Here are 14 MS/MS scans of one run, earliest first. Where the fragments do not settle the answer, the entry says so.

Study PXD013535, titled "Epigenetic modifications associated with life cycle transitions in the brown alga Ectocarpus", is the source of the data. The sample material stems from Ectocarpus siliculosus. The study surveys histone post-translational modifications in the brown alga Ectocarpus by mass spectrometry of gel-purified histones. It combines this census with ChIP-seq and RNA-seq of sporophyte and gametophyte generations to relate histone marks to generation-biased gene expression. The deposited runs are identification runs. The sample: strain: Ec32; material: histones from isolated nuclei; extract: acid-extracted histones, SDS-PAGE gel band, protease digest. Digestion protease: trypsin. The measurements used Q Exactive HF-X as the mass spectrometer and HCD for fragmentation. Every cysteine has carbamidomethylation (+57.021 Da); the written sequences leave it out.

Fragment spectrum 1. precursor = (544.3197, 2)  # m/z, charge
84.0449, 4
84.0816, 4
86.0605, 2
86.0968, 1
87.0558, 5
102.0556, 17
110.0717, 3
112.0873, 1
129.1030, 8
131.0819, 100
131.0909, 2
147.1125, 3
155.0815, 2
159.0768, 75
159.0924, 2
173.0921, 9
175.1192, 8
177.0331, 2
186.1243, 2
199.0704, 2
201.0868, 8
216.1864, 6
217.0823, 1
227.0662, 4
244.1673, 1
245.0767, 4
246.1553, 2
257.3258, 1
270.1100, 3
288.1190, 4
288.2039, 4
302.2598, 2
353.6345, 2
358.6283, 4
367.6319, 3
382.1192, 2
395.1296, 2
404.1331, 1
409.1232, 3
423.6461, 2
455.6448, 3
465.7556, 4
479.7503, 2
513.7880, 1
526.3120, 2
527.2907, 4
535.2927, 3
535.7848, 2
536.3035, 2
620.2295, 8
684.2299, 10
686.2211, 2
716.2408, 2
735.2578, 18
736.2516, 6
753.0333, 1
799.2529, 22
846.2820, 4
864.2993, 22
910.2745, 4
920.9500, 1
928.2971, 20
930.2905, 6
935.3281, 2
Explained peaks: nothing assigned
Peptide call: unassigned

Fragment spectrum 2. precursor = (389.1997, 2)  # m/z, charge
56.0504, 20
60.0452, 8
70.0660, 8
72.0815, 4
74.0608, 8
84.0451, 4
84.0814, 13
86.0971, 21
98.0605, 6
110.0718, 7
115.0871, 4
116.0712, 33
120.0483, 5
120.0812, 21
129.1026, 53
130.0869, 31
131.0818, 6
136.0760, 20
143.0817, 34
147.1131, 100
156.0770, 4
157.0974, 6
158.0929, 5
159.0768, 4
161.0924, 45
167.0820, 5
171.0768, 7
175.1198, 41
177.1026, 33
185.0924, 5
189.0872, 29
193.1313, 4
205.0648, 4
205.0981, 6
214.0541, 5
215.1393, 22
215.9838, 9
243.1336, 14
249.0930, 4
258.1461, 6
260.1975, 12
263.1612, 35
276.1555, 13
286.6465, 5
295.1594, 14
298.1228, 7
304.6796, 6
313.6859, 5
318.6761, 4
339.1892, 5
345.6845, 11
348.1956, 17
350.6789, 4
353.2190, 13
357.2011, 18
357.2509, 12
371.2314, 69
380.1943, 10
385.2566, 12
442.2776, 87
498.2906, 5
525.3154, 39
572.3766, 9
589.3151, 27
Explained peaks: nothing assigned
Peptide call: not identified

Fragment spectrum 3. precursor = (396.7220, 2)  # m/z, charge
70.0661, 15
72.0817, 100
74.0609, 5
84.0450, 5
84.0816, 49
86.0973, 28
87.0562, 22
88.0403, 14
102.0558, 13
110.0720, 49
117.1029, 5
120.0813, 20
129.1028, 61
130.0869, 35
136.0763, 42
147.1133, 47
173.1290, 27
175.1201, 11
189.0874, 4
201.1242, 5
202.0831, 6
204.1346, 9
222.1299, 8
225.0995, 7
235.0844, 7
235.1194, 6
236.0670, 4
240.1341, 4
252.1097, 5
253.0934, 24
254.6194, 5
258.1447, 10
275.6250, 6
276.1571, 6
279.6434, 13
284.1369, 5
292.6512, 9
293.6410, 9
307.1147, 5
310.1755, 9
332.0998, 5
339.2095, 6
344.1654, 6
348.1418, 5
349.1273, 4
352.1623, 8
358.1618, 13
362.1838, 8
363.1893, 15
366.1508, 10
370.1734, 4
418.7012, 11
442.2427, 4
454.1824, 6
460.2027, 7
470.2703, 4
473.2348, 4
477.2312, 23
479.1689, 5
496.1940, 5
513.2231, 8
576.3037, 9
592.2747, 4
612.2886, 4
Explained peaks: {"imm(V)": 72.0817, "imm(K-NH3)": 84.0816, "a1": 88.0403, "imm(F)": 120.0813, "y1-H2O": 129.1028, "y1-NH3": 130.0869, "y1": 147.1133, "y2": 204.1346, "y6++": 339.2095, "b4": 442.2427}
Peptide call: DRVAFGK
Match probability: 45%
Alternatives: n/a
Likely also present: NNHFVVNSEK (3+), giving y2 276.1571, y3 363.1893, b3 366.1508, y4 477.2312, b4 513.2231, b5 612.2886

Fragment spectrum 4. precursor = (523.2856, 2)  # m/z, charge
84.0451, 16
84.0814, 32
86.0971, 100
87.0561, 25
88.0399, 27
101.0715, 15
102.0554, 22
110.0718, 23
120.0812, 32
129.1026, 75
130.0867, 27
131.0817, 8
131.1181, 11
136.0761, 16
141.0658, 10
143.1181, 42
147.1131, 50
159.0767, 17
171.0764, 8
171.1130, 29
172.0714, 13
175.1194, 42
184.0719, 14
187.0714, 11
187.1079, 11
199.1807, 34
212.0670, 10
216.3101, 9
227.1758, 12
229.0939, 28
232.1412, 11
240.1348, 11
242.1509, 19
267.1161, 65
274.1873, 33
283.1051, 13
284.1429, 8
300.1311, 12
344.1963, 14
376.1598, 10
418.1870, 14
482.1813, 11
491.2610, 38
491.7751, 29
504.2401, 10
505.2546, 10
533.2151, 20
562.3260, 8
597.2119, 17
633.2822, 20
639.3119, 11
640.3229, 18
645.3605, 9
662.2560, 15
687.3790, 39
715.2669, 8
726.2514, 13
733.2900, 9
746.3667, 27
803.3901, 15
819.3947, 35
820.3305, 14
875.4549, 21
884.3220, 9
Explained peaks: {"a2": 143.1181, "b2": 171.1130, "y1": 175.1194, "b3-H2O": 240.1348, "y7++": 344.1963, "y7": 687.3790, "y9": 875.4549}
Peptide call: AVSTPTAVGSR
Match probability: 35%
Alternatives: n/a

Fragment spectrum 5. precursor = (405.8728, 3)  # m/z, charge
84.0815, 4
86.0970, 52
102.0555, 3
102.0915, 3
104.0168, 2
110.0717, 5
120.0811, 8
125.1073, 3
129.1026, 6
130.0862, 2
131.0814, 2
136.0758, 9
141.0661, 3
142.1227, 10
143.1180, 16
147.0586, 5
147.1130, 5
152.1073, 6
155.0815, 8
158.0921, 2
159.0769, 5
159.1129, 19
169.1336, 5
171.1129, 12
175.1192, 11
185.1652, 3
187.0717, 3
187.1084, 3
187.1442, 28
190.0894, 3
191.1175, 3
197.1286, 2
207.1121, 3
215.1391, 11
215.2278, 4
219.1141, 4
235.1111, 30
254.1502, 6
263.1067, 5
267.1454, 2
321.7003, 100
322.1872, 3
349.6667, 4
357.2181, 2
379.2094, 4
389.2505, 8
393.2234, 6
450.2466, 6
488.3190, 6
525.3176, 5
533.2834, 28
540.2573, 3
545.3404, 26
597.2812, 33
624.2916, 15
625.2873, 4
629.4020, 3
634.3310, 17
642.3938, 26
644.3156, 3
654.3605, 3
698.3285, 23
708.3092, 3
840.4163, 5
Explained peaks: nothing assigned
Peptide call: none found

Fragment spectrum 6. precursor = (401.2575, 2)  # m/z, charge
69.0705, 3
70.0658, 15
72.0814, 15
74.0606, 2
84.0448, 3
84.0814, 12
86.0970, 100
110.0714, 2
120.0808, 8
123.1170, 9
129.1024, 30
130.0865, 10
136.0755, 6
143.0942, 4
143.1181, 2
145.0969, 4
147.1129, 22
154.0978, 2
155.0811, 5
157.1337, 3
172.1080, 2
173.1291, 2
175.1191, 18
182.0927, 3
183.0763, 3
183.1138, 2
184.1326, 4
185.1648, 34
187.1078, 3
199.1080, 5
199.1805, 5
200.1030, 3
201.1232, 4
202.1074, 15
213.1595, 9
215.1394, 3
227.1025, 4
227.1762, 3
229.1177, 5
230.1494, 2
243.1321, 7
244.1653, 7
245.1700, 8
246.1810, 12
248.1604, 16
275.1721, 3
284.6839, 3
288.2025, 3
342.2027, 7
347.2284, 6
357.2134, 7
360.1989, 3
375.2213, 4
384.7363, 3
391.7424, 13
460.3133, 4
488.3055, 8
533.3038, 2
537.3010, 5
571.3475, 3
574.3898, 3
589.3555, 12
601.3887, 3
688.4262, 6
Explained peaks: {"imm(V)": 72.0814, "imm(T)": 74.0606, "imm(E-H2O)": 84.0448, "imm(K-NH3)": 84.0814, "imm(L/I)": 86.0970, "y1-H2O": 129.1024, "y1-NH3": 130.0865, "y1": 147.1129, "internal-VT-CO": 173.1291, "internal-VT-H2O": 183.1138, "a2": 185.1648, "internal-VT": 201.1232, "b2": 213.1595, "internal-EL-CO": 215.1394, "internal-VE": 229.1177, "y2-H2O": 230.1494, "internal-EL": 243.1321, "y2": 248.1604, "b3": 342.2027, "y3": 347.2284, "y4": 460.3133, "y5-H2O": 571.3475, "y5": 589.3555, "y6": 688.4262}
Peptide call: IVELVTK
Match probability: 95%
Alternatives: n/a
Bonds covered: 6 of 6; Protein's organism: Ectocarpus siliculosus; Order not shown by the fragments: none

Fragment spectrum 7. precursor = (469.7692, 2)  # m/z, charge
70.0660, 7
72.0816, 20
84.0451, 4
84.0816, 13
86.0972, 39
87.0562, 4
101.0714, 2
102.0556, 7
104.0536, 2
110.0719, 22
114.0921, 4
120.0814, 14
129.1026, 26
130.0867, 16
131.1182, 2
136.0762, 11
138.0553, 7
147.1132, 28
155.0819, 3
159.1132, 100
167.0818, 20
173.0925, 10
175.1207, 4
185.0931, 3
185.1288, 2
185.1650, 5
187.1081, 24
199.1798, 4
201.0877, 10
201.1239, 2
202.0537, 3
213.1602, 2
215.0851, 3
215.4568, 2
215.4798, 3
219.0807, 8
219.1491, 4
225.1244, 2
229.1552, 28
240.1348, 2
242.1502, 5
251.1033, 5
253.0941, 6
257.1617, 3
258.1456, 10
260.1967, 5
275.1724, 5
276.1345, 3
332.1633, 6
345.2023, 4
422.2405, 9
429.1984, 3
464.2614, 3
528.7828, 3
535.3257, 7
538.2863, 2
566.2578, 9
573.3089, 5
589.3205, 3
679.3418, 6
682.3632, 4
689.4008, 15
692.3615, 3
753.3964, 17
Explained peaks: nothing assigned
Peptide call: none found
Several fragments fit a peptide of similar m/z: SVAM(ox)IFQK (2+), giving y1 147.1132, b2 187.1081, b3 258.1456, y2 275.1724, y3 422.2405, y4 535.3257, y5 682.3632, y6 753.3964

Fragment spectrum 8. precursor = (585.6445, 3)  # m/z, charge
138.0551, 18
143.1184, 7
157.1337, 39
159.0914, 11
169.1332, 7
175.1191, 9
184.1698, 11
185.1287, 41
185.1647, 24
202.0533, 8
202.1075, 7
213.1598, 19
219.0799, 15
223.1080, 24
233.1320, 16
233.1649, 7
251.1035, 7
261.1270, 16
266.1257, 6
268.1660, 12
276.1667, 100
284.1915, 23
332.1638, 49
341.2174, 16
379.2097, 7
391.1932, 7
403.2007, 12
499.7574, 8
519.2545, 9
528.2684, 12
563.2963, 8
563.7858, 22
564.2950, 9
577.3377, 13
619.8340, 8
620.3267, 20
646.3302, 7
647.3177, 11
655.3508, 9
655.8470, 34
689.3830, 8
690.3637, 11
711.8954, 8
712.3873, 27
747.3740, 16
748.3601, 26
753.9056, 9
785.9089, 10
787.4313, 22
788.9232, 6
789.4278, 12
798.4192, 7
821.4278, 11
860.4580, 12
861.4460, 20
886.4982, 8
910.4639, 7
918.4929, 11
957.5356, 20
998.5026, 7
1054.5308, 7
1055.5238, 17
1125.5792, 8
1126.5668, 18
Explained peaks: {"y1": 175.1191, "b10++": 563.2963, "y12++": 655.8470, "y14++": 753.9056, "y8-NH3": 821.4278, "b9": 1054.5308, "b10": 1125.5792}
Peptide call: TFVPPDIFHAGLDGLR
Match probability: 20%
Alternatives: IAAGPPPPETGGGGLGPPGR 5%
More than one peptide fits the precursor and some of the fragments.
Likely also present: IAM(ox)LAIAGHLTQQNTR (3+), giving b2 185.1287, y2 276.1667, b3 332.1638, y5 646.3302, y6 747.3740, y7 860.4580

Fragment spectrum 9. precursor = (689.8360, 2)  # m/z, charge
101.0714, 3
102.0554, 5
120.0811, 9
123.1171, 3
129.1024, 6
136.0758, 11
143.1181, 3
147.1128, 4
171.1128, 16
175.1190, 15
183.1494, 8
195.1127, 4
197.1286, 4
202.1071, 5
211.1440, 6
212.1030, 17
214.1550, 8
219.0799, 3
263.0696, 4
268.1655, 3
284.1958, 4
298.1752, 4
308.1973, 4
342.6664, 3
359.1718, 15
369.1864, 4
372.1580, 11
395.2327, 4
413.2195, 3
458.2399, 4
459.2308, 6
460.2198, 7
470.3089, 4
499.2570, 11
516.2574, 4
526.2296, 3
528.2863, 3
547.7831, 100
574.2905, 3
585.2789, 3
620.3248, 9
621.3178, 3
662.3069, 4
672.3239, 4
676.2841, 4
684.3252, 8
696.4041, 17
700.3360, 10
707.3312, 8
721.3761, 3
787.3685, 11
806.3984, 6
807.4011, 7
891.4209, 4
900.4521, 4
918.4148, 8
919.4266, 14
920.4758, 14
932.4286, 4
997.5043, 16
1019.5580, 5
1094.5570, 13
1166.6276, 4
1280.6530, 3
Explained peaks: {"imm(E)": 102.0554, "imm(Y)": 136.0758, "y1": 175.1190, "y4": 470.3089, "y6": 696.4041}
Peptide call: GYM(ox)DSLPEPVVR
Match probability: 30%
Alternatives: n/a

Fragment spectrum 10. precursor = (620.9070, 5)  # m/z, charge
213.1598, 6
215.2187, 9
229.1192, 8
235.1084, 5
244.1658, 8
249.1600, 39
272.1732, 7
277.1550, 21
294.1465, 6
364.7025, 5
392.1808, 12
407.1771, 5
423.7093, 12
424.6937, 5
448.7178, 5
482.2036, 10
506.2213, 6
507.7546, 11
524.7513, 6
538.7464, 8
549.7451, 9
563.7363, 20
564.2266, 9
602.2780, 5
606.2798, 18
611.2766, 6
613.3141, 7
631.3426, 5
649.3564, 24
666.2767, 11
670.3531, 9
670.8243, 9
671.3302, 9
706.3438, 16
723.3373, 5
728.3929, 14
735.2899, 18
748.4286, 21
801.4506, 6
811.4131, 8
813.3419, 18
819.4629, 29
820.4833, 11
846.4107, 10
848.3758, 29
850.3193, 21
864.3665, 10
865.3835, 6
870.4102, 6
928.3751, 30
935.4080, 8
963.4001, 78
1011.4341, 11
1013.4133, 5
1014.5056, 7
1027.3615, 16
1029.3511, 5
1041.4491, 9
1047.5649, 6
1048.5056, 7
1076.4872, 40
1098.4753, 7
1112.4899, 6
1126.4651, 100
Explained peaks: nothing assigned
Peptide call: no confident match

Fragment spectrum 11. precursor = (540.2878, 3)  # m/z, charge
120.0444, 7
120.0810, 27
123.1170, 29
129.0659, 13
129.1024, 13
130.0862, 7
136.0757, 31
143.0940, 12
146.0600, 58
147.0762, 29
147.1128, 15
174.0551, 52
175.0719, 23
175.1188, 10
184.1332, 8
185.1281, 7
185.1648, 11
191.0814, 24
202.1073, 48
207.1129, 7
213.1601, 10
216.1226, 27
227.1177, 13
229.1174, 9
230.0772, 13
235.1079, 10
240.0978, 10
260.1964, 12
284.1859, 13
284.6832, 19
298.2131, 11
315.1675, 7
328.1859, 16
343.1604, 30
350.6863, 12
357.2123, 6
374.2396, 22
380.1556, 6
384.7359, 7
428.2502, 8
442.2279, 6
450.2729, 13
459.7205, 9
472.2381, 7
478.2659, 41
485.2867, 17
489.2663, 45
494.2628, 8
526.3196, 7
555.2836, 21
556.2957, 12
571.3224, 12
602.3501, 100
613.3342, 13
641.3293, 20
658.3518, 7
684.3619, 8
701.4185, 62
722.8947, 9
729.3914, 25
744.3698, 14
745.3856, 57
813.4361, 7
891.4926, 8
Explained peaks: nothing assigned
Peptide call: none found

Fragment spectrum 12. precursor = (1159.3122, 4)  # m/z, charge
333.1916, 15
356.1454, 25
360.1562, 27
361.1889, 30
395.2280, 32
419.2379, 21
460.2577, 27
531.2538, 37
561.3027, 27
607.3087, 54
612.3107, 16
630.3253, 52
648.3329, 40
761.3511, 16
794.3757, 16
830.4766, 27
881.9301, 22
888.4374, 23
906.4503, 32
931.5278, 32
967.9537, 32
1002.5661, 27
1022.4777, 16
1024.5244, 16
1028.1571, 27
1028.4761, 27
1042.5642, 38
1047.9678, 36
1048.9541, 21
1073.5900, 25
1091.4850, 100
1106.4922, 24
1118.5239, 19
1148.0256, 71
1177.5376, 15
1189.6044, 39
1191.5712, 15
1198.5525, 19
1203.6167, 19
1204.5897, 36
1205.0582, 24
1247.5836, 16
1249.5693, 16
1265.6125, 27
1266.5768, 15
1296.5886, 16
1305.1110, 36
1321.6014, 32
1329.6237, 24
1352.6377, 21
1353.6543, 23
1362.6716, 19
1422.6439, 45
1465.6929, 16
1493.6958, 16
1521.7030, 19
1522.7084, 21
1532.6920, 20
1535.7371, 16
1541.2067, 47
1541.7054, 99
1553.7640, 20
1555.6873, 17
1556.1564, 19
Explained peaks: nothing assigned
Peptide call: unassigned

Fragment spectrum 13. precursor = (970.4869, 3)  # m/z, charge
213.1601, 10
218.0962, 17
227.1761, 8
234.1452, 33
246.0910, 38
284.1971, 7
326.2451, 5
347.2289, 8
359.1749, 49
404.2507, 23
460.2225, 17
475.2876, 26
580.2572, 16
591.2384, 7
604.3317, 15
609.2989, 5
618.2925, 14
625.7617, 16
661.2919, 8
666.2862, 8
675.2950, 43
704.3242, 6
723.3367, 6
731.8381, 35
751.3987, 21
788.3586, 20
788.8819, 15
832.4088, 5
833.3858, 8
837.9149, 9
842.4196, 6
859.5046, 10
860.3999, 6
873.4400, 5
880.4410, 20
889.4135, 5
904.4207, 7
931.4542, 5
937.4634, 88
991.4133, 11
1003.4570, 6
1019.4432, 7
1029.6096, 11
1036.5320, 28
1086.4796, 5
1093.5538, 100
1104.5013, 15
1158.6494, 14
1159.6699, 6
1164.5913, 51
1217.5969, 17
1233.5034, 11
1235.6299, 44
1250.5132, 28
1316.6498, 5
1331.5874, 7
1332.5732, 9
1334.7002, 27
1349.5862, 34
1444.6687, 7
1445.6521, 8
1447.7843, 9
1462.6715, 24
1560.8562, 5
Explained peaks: nothing assigned
Peptide call: no reliable match

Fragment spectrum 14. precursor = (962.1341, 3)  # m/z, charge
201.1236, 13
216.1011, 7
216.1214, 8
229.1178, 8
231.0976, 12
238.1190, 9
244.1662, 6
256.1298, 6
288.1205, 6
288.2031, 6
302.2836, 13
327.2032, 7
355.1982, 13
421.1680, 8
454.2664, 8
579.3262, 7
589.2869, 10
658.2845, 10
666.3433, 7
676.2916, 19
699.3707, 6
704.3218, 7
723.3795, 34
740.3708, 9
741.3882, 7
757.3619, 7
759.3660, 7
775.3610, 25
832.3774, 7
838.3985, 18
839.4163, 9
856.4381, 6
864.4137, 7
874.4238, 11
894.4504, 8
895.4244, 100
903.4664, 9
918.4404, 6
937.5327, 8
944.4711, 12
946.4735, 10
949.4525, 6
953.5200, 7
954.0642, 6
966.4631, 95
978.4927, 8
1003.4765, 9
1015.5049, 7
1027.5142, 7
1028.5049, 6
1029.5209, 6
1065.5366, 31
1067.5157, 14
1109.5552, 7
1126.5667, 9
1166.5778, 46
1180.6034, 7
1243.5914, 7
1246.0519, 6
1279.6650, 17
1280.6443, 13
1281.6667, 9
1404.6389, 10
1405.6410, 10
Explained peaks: nothing assigned
Peptide call: no peptide assigned